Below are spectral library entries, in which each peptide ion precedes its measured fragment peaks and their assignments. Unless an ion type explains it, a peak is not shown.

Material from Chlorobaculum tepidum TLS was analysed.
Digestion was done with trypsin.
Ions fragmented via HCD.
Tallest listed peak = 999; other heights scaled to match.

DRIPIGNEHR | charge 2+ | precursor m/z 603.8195
Masse 255.108, Int. 510 b2-NH3
Masse 272.135, Int. 258 b2
Masse 295.152, Int. 57 y2-NH3
Masse 312.178, Int. 493 y2
Masse 357.223, Int. 74 a3
Masse 385.219, Int. 58 b3
Masse 411.715, Int. 158 y7(2+)
Masse 537.795, Int. 106 y9-NH3(2+)
Masse 546.307, Int. 999 y9(2+)
Masse 567.363, Int. 56 a5
Masse 594.816, Int. 174 precursor-H2O(2+)
Masse 595.307, Int. 251 precursor-NH3(2+)
Masse 595.357, Int. 95 b5
Masse 612.284, Int. 128 y5
Masse 766.420, Int. 76 b7
Masse 805.391, Int. 92 y7-NH3
Masse 822.421, Int. 645 y7
Masse 867.468, Int. 239 a8
Masse 895.463, Int. 510 b8
Masse 917.495, Int. 64 y8-H2O
Masse 935.508, Int. 237 y8
Masse 1004.527, Int. 73 a9
Masse 1032.520, Int. 195 b9
Assignment confidence: high

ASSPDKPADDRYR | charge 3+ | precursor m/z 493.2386
Masse 185.092, Int. 102 int SP
Masse 213.087, Int. 104 int PD
Masse 228.098, Int. 230 b3-H2O
Masse 247.645, Int. 129 y3(2+)
Masse 282.109, Int. 49 int SPD-H2O
Masse 284.124, Int. 46 int PAD
Masse 296.645, Int. 61 y4-NH3(2+)
Masse 300.120, Int. 58 int SPD
Masse 305.159, Int. 999 y4(2+)
Masse 338.182, Int. 105 y2
Masse 341.182, Int. 117 int PDK
Masse 411.539, Int. 460 y10(3+)
Masse 412.218, Int. 65 int DKPA
Masse 440.549, Int. 139 y11(3+)
Masse 446.718, Int. 629 y7(2+)
Masse 501.760, Int. 107 y8-H2O(2+)
Masse 502.257, Int. 114 y8-NH3(2+)
Masse 510.765, Int. 925 y8(2+)
Masse 568.279, Int. 352 y9(2+)
Masse 609.311, Int. 82 y4
Masse 616.805, Int. 515 y10(2+)
Masse 624.301, Int. 100 int PDKPAD
Masse 660.321, Int. 181 y11(2+)
Masse 703.837, Int. 74 y12(2+)
Masse 869.401, Int. 57 b9
Masse 874.415, Int. 77 y7-H2O
Masse 875.404, Int. 131 y7-NH3
Masse 892.426, Int. 94 y7
Assignment confidence: high

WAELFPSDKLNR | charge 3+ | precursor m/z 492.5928
Masse 185.092, Int. 31 int PS
Masse 201.087, Int. 219 int AE
Masse 215.139, Int. 119 int EL-CO
Masse 225.123, Int. 27 int EL-H2O
Masse 230.128, Int. 103 a2
Masse 233.165, Int. 80 int LF-CO
Masse 243.134, Int. 122 int EL
Masse 244.129, Int. 22 int DK
Masse 258.124, Int. 46 b2
Masse 261.160, Int. 21 int LF
Masse 289.162, Int. 44 y2
Masse 300.119, Int. 32 int PSD
Masse 314.171, Int. 164 int AEL
Masse 366.704, Int. 56 y6(2+)
Masse 387.166, Int. 25 b3
Masse 402.246, Int. 90 y3
Masse 406.225, Int. 50 y7-H2O(2+)
Masse 406.719, Int. 23 y7-NH3(2+)
Masse 415.230, Int. 486 y7(2+)
Masse 428.215, Int. 19 int PSDK
Masse 479.758, Int. 23 y8-H2O(2+)
Masse 486.918, Int. 24 precursor-NH3(3+)
Masse 487.253, Int. 28 int ELFP
Masse 488.764, Int. 172 y8(2+)
Masse 530.341, Int. 178 y4
Masse 600.822, Int. 65 y10-H2O(2+)
Masse 609.828, Int. 45 y10(2+)
Masse 645.361, Int. 103 y5
Masse 714.390, Int. 24 y6-H2O
Masse 732.399, Int. 244 y6
Masse 811.443, Int. 53 y7-H2O
Masse 812.430, Int. 46 y7-NH3
Masse 829.452, Int. 999 y7
Masse 976.521, Int. 155 y8
Masse 1089.607, Int. 38 y9
Assignment confidence: high

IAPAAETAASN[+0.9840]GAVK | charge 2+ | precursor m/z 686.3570
Masse 185.128, Int. 173 b2
Masse 240.134, Int. 999 int APA
Masse 246.181, Int. 192 y2
Masse 282.182, Int. 129 b3
Masse 311.171, Int. 142 int APAA
Masse 317.218, Int. 191 y3
Masse 369.177, Int. 619 int PAAE
Masse 373.171, Int. 143 int AAET
Masse 374.240, Int. 619 y4
Masse 470.224, Int. 135 int PAAET
Masse 489.267, Int. 516 y5
Masse 541.261, Int. 153 int PAAETA
Masse 576.299, Int. 471 y6
Masse 585.295, Int. 282 y13-H2O(2+)
Masse 594.298, Int. 722 y13(2+)
Masse 647.335, Int. 797 y7
Masse 718.372, Int. 814 y8
Masse 819.420, Int. 990 y9
Masse 930.456, Int. 190 y10-H2O
Masse 948.463, Int. 719 y10
Masse 1019.500, Int. 886 y11
Masse 1090.536, Int. 697 y12
Masse 1187.588, Int. 210 y13
Assignment confidence: high